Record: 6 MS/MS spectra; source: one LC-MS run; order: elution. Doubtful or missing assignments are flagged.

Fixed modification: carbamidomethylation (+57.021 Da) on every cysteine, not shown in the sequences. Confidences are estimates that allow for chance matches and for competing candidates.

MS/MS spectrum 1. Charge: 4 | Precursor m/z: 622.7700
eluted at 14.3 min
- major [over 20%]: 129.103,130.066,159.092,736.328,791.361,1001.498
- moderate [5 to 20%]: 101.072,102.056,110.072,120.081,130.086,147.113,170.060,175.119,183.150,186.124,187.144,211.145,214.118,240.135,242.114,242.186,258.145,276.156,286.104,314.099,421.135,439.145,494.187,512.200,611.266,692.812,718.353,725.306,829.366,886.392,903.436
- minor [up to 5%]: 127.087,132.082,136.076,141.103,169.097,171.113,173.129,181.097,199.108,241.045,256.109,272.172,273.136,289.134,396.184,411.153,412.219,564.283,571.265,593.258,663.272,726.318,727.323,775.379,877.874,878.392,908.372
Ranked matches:
  (ac)-M(ox)DDPTVNWSNERYEECKEK	strong, 90%
Ion assignments: 147.11 -> y1; 276.16 -> y2; 564.28 -> y4; 571.27 -> y8^2; 692.81 -> y10^2; 736.33 -> y11^2; 829.37 -> y12^2; 886.39 -> y13^2; 129.10 -> y1-H2O; 130.09 -> y1-NH3; 258.15 -> y2-H2O; 727.32 -> y11-H2O^2; 877.87 -> y13-NH3^2; 412.22 -> int(PTVN); 102.06 -> imm E; 136.08 -> imm Y; 159.09 -> imm W

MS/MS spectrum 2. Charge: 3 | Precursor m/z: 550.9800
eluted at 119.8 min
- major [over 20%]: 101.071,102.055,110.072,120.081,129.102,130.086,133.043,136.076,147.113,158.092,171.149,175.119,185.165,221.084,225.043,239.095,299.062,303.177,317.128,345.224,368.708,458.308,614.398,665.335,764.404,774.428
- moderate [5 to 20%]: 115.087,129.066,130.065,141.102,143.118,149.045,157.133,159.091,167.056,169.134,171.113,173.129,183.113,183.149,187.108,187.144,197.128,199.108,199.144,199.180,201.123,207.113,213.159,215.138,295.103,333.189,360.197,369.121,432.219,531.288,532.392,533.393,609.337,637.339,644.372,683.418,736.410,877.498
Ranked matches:
  VGIHSGNVLCGVIGLR	strong, 90%
Ion assignments: 175.12 -> y1; 345.22 -> y3; 458.31 -> y4; 614.40 -> y6; 774.43 -> y7; 665.34 -> b7; 764.40 -> b8; 158.09 -> y1-NH3; 129.10 -> a2; 637.34 -> a7; 736.41 -> a8; 317.13 -> int(CGV); 110.07 -> imm H; 133.04 -> imm C(cam)

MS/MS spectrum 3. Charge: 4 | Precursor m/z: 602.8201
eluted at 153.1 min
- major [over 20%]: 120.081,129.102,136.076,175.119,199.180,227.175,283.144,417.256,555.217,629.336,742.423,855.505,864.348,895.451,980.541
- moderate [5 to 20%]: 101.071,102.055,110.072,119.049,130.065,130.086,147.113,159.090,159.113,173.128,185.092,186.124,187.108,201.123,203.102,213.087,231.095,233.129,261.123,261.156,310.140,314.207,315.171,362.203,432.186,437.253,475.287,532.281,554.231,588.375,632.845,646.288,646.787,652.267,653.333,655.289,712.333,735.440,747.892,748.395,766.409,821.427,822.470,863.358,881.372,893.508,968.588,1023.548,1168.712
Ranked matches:
  QN(deam)GRDPPDPYVSLLLLPDKNR	strong, 90%
Ion assignments: 175.12 -> y1; 417.26 -> y3; 532.28 -> y4; 629.34 -> y5; 315.17 -> y5^2; 742.42 -> y6; 855.51 -> y7; 968.59 -> y8; 1168.71 -> y10; 881.37 -> b8; 554.23 -> b5-H2O; 555.22 -> b5-NH3; 652.27 -> b6-NH3; 863.36 -> b8-H2O; 864.35 -> b8-NH3; 432.19 -> b8-H2O^2; 655.29 -> b12-H2O^2; 712.33 -> b13-NH3^2; 101.07 -> a1; 310.14 -> int(DPP); 314.21 -> int(SLL); 136.08 -> imm Y

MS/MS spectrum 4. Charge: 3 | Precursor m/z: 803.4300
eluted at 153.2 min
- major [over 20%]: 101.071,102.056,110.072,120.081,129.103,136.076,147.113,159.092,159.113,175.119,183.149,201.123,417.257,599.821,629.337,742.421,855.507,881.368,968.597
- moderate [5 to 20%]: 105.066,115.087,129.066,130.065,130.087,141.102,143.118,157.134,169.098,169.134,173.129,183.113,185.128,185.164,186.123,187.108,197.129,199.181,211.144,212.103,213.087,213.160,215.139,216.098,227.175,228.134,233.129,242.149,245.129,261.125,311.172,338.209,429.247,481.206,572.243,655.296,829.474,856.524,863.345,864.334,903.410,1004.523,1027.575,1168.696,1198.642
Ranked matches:
  QN(deam)GRDPPDPYVSLLLLPDKNR	moderate, 80%
  QNGRDPPDPYVSLLLLPDKNR with an M+1 precursor	very weak, 5%
  other	very weak, 15%
Ion assignments for the leading candidate: 175.12 -> y1; 417.26 -> y3; 629.34 -> y5; 742.42 -> y6; 855.51 -> y7; 968.60 -> y8; 1168.70 -> y10; 572.24 -> b5; 881.37 -> b8; 481.21 -> b9-NH3^2; 655.30 -> b12-H2O^2; 101.07 -> a1; 216.10 -> a2; 136.08 -> imm Y

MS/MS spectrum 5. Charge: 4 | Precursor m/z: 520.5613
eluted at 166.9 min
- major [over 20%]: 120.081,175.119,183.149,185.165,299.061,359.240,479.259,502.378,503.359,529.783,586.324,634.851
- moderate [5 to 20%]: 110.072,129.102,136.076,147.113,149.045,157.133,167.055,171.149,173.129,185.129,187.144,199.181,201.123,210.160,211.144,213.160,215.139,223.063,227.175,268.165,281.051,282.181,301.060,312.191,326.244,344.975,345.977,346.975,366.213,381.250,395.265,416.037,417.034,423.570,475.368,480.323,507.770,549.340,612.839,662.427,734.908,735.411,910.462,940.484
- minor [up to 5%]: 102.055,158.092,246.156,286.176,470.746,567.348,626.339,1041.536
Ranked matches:
  VLLATLSIPITPERTDIAR	very strong, 99%
Ion assignments: 175.12 -> y1; 246.16 -> y2; 359.24 -> y3; 366.21 -> y6^2; 479.26 -> y8^2; 529.78 -> y9^2; 586.32 -> y10^2; 634.85 -> y11^2; 423.57 -> y11^3; 734.91 -> y13^2; 213.16 -> b2; 326.24 -> b3; 158.09 -> y1-NH3; 940.48 -> y8-NH3; 470.75 -> y8-NH3^2; 1041.54 -> y9-NH3; 626.34 -> y11-NH3^2; 480.32 -> b5-H2O; 185.17 -> a2; 157.13 -> int(LA-CO); 173.13 -> int(LS-CO); 183.15 -> int(IP-CO); 185.13 -> int(LA); 187.14 -> int(TL-CO); 199.18 -> int(LL-CO); 201.12 -> int(LS); 211.14 -> int(IP); 215.14 -> int(TL); 227.18 -> int(LL); 268.17 -> int(LAT-H2O); 286.18 -> int(LAT); 312.19 -> int(PIT); 102.06 -> imm E; 735.41 -> y13^2 M+1

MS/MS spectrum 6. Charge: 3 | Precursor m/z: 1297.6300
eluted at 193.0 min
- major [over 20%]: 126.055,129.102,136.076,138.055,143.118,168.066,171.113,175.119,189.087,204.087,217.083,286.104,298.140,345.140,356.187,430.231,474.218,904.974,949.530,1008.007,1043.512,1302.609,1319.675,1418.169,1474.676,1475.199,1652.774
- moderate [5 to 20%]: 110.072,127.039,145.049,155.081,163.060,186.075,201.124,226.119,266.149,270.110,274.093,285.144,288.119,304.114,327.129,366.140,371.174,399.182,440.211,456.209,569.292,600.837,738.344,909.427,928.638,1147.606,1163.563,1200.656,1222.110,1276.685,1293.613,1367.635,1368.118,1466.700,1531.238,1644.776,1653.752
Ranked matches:
  AVTDSIN(deam)QLITMCTQQAPGQKECDNALRELETVR	weak, 45%
  AVTDSINQ(deam)LITMCTQQAPGQKECDNALRELETVR	very weak, 35%
  AVTDSINQLITMCTQQAPGQKECDNALRELETVR with an M+1 precursor	very weak, 5%
  other	very weak, 15%
Ion assignments for the leading candidate: 175.12 -> y1; 1200.66 -> y10; 600.84 -> y10^2; 1008.01 -> y17^2; 1043.51 -> y18^2; 1222.11 -> y21^2; 1367.64 -> y23^2; 1418.17 -> y24^2; 1474.68 -> y25^2; 1531.24 -> y26^2; 1652.77 -> y28^2; 171.11 -> b2; 474.22 -> b5; 1293.61 -> y22-NH3^2; 456.21 -> b5-H2O; 569.29 -> b6-H2O; 143.12 -> a2; 226.12 -> int(APG); 286.10 -> int(TDS-H2O); 304.11 -> int(TDS)

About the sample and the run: Organism: Homo sapiens. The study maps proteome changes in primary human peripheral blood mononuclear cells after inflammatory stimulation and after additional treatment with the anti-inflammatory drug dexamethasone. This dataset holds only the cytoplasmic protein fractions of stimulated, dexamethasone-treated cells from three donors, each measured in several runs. Protease used: trypsin. Fragmentation by HCD.